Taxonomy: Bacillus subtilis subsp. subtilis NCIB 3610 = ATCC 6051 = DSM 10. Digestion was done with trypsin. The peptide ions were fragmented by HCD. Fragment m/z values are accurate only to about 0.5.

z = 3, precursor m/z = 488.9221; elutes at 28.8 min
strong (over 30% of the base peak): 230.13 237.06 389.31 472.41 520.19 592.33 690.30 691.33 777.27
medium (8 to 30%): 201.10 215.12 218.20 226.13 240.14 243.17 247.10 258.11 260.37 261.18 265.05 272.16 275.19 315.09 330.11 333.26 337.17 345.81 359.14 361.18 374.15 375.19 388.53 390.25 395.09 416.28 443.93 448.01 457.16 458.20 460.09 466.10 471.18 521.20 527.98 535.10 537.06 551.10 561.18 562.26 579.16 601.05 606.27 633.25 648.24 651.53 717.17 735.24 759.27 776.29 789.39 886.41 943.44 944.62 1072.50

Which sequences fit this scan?
YTQEGPVGLMGGKK
Probability correct: 99%
Other possibilities: none found

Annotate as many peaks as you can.
237.06 a2 | 258.11 y2-17 | 265.05 b2 | 275.19 y2 | 315.09 y3-17 or y10^3+ | 345.81 y7^2+ | 389.31 y4 | 390.25 y4 M+1 | 443.93 y9^2+ | 472.41 y10^2+ | 520.19 y5 | 521.20 y5 M+1 | 537.06 y11^2+ | 561.18 b5-18 | 579.16 b5 | 601.05 y12^2+ | 633.25 y6 | 648.24 a6 | 690.30 y7 | 691.33 y7 M+1 | 789.39 y8 | 886.41 y9 | 943.44 y10 | 944.62 y10 M+1 | 1072.50 y11

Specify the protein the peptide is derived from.
FMN-dependent NADH:quinone oxidoreductase 1 (azoR1, O35022), residues 124 to 137.